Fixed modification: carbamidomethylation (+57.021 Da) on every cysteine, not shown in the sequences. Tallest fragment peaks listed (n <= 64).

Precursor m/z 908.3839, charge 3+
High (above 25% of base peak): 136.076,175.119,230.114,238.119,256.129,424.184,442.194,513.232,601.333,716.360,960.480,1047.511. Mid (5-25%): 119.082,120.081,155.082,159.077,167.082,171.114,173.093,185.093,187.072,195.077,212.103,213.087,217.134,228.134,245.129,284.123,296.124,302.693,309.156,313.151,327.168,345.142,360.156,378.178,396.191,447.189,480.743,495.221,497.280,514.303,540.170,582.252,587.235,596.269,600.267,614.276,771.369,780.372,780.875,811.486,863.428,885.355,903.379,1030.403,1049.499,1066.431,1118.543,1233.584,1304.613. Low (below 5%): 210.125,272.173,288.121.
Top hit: TQT(ph)EATSDSYPGTADASPFDSPLER (prob. 0.55); else TQTEATSDS(ph)YPGTADASPFDSPLER (prob. 0.25); else TQTEATS(ph)DSYPGTADASPFDSPLER (prob. 0.10)
The site of the modification is ambiguous.
Protein: Delta-12 fatty acid desaturase (ods, Q7S463)
Residues: 19-43
Taxon: Neurospora crassa
Labelled peaks for the first candidate: 120.081 (imm F), 136.076 (imm Y), 155.082 (internal PG), 159.077 (internal GT), 167.082 (internal SP-18), 173.093 (internal AT), 175.119 (y1), 185.093 (internal SP), 187.072 (internal AD), 212.103 (b2-18), 213.087 (b2-17), 217.134 (internal PF-28), 230.114 (b2), 238.119 (internal PGT-18), 245.129 (internal PF), 256.129 (internal PGT), 288.121 (internal TAD), 313.151 (b3-98), 327.168 (internal PGTA), 345.142 (internal GTAD), 360.156 (internal PFD), 442.194 (b4-98), 447.189 (internal SPFD), 480.743 (y8(2+)), 513.232 (b5-98), 514.303 (y4), 540.170 (b4), 601.333 (y5), 614.276 (b6-98), 716.360 (y6), 771.369 (y15-18(2+)), 780.372 (y15(2+)), 780.875 (y15(2+) 13C), 863.428 (y7), 903.379 (b9-98), 960.480 (y8), 1047.511 (y9), 1066.431 (b10-98), 1118.543 (y10), 1233.584 (y11), 1304.613 (y12)

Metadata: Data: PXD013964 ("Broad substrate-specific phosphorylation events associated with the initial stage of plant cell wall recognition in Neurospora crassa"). Species of origin: Neurospora crassa. Recorded for this sample: strain: FGSC 2489; genotype: wild type; medium: Vogel's salts, pre-grown on 2% sucrose; treatment: glucomannodextrins; dose: 2 mM; time: 2 minute; extract: IMAC phosphopeptide enrichment. The digestion used trypsin. Mass spectrometer used: Q Exactive.